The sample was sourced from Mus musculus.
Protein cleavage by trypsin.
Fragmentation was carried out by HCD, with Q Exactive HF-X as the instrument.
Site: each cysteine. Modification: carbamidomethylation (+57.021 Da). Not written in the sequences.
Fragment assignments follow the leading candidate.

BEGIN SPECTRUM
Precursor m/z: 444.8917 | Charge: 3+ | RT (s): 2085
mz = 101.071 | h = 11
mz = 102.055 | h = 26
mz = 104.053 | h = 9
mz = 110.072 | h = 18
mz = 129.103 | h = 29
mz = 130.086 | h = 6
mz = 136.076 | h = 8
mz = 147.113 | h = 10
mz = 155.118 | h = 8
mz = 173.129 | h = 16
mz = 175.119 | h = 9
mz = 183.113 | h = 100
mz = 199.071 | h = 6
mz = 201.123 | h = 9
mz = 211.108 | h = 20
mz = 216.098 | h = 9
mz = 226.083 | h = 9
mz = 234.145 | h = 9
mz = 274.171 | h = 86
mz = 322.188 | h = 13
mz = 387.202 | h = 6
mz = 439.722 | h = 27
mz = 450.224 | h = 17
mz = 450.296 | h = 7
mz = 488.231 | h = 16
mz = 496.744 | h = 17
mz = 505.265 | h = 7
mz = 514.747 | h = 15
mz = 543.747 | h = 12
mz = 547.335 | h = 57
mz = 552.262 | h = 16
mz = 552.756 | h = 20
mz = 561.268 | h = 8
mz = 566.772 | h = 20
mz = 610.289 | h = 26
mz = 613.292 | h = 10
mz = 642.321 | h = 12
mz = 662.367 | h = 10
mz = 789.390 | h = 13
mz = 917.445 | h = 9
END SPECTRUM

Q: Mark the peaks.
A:
147.113 y1
234.145 y2
505.265 y5
642.321 y6
789.390 y7
917.445 y8
566.772 y10²⁺
610.289 y11²⁺
201.123 b2
514.747 b9²⁺
129.103 y1-H2O
130.086 y1-NH3
488.231 y5-NH3
450.224 y8-H2O²⁺
183.113 b2-H2O
173.129 a2
216.098 SQ internal
101.071 immonium Q
102.055 immonium E
110.072 immonium H

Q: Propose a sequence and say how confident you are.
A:
1. LSSQQFHEAASK, probability 99%

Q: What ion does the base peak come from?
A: At m/z 183.113 the ion is b2-H2O, which denotes the first 2 residues (LS), charge 1+ after loss of water.

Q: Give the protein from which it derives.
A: MICOS complex subunit Mic25 (Chchd6, Q91VN4), residues 210 to 221.

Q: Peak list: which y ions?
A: y1, y2, y5, y6, y7, y8, y10 and y11.